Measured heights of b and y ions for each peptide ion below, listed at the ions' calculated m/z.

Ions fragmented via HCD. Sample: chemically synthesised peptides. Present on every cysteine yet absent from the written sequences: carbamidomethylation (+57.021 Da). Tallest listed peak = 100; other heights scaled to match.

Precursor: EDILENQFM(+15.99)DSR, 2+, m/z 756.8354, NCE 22
Masse 913.383 Int. 100 y7; Masse 1042.426 Int. 99 y8; Masse 358.161 Int. 67 b3; Masse 1155.510 Int. 50 y9; Masse 671.282 Int. 42 y5
Masse 578.259 Int. 31 y9^2+; Masse 245.077 Int. 30 b2; Masse 634.801 Int. 26 y10^2+; Masse 799.340 Int. 25 y6; Masse 600.288 Int. 25 b5
Masse 471.245 Int. 22 b4; Masse 377.178 Int. 20 y3; Masse 524.213 Int. 19 y4; Masse 262.151 Int. 16 y2; Masse 175.119 Int. 7 y1
Masse 842.389 Int. 7 b7; Masse 714.330 Int. 6 b6; Masse 521.717 Int. 5 y8^2+; Masse 1251.520 Int. 4 b10; Masse 989.457 Int. 4 b8
Masse 1136.493 Int. 3 b9; Masse 457.195 Int. 2 y7^2+; Masse 1268.594 Int. 2 y10

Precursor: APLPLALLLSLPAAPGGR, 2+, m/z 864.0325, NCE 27
Masse 625.342 Int. 100 y7; Masse 825.458 Int. 71 y9; Masse 938.542 Int. 66 y10; Masse 1051.626 Int. 48 y11; Masse 723.446 Int. 38 y15^2+
Masse 1164.710 Int. 37 y12; Masse 1445.884 Int. 33 y15; Masse 738.426 Int. 30 y8; Masse 386.215 Int. 26 y4; Masse 789.523 Int. 26 b8
Masse 282.181 Int. 23 b3; Masse 676.439 Int. 21 b7; Masse 902.607 Int. 21 b9; Masse 563.355 Int. 18 b6; Masse 169.097 Int. 18 b2
Masse 1235.747 Int. 15 y13; Masse 492.318 Int. 13 b5; Masse 1348.831 Int. 5 y14; Masse 457.252 Int. 4 y5; Masse 1558.968 Int. 4 y16
Masse 1102.723 Int. 4 b11

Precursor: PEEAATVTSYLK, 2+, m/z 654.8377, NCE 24
Masse 227.103 Int. 100 b2; Masse 1082.573 Int. 89 y10; Masse 356.145 Int. 65 b3; Masse 882.493 Int. 51 y8; Masse 811.456 Int. 46 y7
Masse 953.530 Int. 46 y9; Masse 427.182 Int. 43 b4; Masse 611.340 Int. 38 y5; Masse 147.113 Int. 33 y1; Masse 1211.615 Int. 28 y11
Masse 498.219 Int. 27 b5; Masse 710.408 Int. 18 y6; Masse 510.292 Int. 12 y4; Masse 599.267 Int. 10 b6; Masse 260.197 Int. 10 y2
Masse 541.790 Int. 8 y10^2+; Masse 606.311 Int. 5 y11^2+

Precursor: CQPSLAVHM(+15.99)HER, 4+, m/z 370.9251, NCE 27
Masse 363.161 Int. 100 y5^2+; Masse 448.214 Int. 94 y7^2+; Masse 289.096 Int. 90 b2; Masse 412.695 Int. 41 y6^2+; Masse 473.181 Int. 36 b4
Masse 398.201 Int. 33 y10^3+; Masse 175.119 Int. 30 y1; Masse 548.272 Int. 29 y9^2+; Masse 588.256 Int. 24 y4; Masse 441.220 Int. 24 y3
Masse 504.756 Int. 21 y8^2+; Masse 725.315 Int. 20 y5; Masse 304.162 Int. 8 y2; Masse 386.149 Int. 7 b3; Masse 589.266 Int. 5 b10^2+
Masse 299.145 Int. 4 y7^3+

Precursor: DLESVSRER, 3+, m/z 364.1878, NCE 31
Masse 431.723 Int. 100 y7^2+; Masse 367.201 Int. 57 y6^2+; Masse 175.119 Int. 33 y1; Masse 323.685 Int. 10 y5^2+; Masse 274.151 Int. 7 y4^2+
Masse 488.265 Int. 6 y8^2+; Masse 304.162 Int. 6 y2; Masse 229.118 Int. 6 b2; Masse 547.295 Int. 4 y4; Masse 230.635 Int. 1 y3^2+
Masse 646.363 Int. 1 y5; Masse 733.395 Int. 1 y6

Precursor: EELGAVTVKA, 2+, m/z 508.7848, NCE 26
Masse 645.393 Int. 100 y7; Masse 758.477 Int. 56 y8; Masse 418.266 Int. 47 y4; Masse 517.334 Int. 43 y5; Masse 259.092 Int. 38 b2
Masse 218.150 Int. 32 y2; Masse 379.742 Int. 24 y8^2+; Masse 588.372 Int. 22 y6; Masse 317.218 Int. 9 y3; Masse 372.177 Int. 4 b3
Masse 887.520 Int. 2 y9; Masse 599.304 Int. 2 b6; Masse 700.351 Int. 1 b7; Masse 323.200 Int. 1 y7^2+; Masse 259.171 Int. 1 y5^2+
Masse 429.198 Int. 1 b4

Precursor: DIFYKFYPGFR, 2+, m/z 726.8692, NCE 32
Masse 786.393 Int. 100 y6; Masse 914.488 Int. 63 y7; Masse 229.118 Int. 51 b2; Masse 639.325 Int. 41 y5; Masse 476.262 Int. 39 y4
Masse 1077.552 Int. 39 y8; Masse 376.187 Int. 35 b3; Masse 1224.620 Int. 19 y9; Masse 612.814 Int. 19 y9^2+; Masse 457.748 Int. 16 y7^2+
Masse 539.279 Int. 8 y8^2+; Masse 814.413 Int. 7 b6; Masse 175.119 Int. 7 y1; Masse 669.356 Int. 4 y10^2+; Masse 379.209 Int. 3 y3
Masse 977.477 Int. 2 b7; Masse 667.345 Int. 1 b5; Masse 322.187 Int. 1 y2

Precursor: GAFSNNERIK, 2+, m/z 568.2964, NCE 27
Masse 504.267 Int. 100 y8^2+; Masse 860.458 Int. 36 y7; Masse 430.733 Int. 34 y7^2+; Masse 773.426 Int. 19 y6; Masse 276.134 Int. 15 b3
Masse 539.786 Int. 14 y9^2+; Masse 147.113 Int. 12 y1; Masse 659.383 Int. 12 y5; Masse 416.298 Int. 11 y3; Masse 1007.527 Int. 9 y8
Masse 989.480 Int. 8 b9; Masse 545.341 Int. 7 y4; Masse 129.066 Int. 7 b2; Masse 363.166 Int. 7 b4; Masse 876.396 Int. 6 b8
Masse 260.197 Int. 6 y2; Masse 387.217 Int. 4 y6^2+; Masse 438.702 Int. 3 b8^2+; Masse 720.295 Int. 2 b7; Masse 477.209 Int. 1 b5
Masse 591.252 Int. 1 b6; Masse 330.195 Int. 1 y5^2+

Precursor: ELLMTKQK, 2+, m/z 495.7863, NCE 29
Masse 635.354 Int. 100 y5; Masse 748.439 Int. 95 y6; Masse 504.314 Int. 70 y4; Masse 243.134 Int. 59 b2; Masse 374.723 Int. 34 y6^2+
Masse 275.171 Int. 18 y2; Masse 431.265 Int. 17 y7^2+; Masse 403.266 Int. 16 y3; Masse 147.113 Int. 15 y1; Masse 318.181 Int. 12 y5^2+
Masse 356.218 Int. 11 b3; Masse 844.460 Int. 5 b7; Masse 861.523 Int. 4 y7

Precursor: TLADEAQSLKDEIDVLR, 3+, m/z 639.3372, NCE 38
Masse 215.139 Int. 100 b2; Masse 987.547 Int. 70 y8; Masse 859.452 Int. 69 y7; Masse 851.436 Int. 65 y15^2+; Masse 387.271 Int. 65 y3
Masse 1187.663 Int. 63 y10; Masse 175.119 Int. 51 y1; Masse 744.425 Int. 37 y6; Masse 615.382 Int. 26 y5; Masse 1100.631 Int. 26 y9
Masse 693.883 Int. 21 y12^2+; Masse 502.298 Int. 21 y4; Masse 815.918 Int. 19 y14^2+; Masse 758.404 Int. 15 y13^2+; Masse 288.203 Int. 15 y2
Masse 286.176 Int. 13 b3; Masse 594.335 Int. 13 y10^2+; Masse 1315.722 Int. 9 y11; Masse 658.364 Int. 8 y11^2+; Masse 601.283 Int. 7 b6
Masse 430.230 Int. 6 y7^2+

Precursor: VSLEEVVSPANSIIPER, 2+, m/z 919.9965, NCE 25
Masse 1083.579 Int. 100 y10; Masse 401.214 Int. 88 y3; Masse 996.547 Int. 85 y9; Masse 1182.648 Int. 64 y11; Masse 657.345 Int. 45 b6
Masse 558.277 Int. 30 b5; Masse 1281.716 Int. 19 y12; Masse 756.414 Int. 17 b7; Masse 514.298 Int. 14 y4; Masse 1410.759 Int. 13 y13
Masse 1438.779 Int. 12 b14; Masse 843.446 Int. 10 b8; Masse 429.234 Int. 9 b4; Masse 714.414 Int. 5 y6; Masse 175.119 Int. 4 y1
Masse 1325.695 Int. 3 b13; Masse 1539.801 Int. 3 y14; Masse 828.457 Int. 3 y7; Masse 300.192 Int. 2 b3; Masse 899.495 Int. 2 y8
Masse 770.404 Int. 2 y14^2+; Masse 627.382 Int. 2 y5; Masse 542.293 Int. 2 y10^2+; Masse 826.946 Int. 2 y15^2+; Masse 498.777 Int. 1 y9^2+
Masse 1212.611 Int. 1 b12; Masse 187.108 Int. 1 b2

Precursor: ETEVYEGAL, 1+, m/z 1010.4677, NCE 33
Masse 360.140 Int. 100 b3; Masse 231.098 Int. 39 b2; Masse 459.209 Int. 28 b4; Masse 132.102 Int. 12 y1; Masse 622.272 Int. 7 b5
Masse 552.266 Int. 7 y5; Masse 260.160 Int. 6 y3; Masse 203.139 Int. 5 y2; Masse 389.203 Int. 4 y4; Masse 751.314 Int. 1 b6

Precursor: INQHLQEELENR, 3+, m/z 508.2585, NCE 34
Masse 789.374 Int. 100 y6; Masse 917.432 Int. 82 y7; Masse 1030.516 Int. 73 y8; Masse 531.289 Int. 64 y4; Masse 289.162 Int. 61 y2
Masse 660.331 Int. 57 y5; Masse 584.291 Int. 53 y9^2+; Masse 418.204 Int. 52 y3; Masse 705.342 Int. 51 y11^2+; Masse 175.119 Int. 40 y1
Masse 1167.575 Int. 23 y9; Masse 493.252 Int. 19 b4; Masse 606.336 Int. 12 b5; Masse 228.134 Int. 10 b2; Masse 734.394 Int. 6 b6
Masse 992.480 Int. 5 b8; Masse 863.437 Int. 4 b7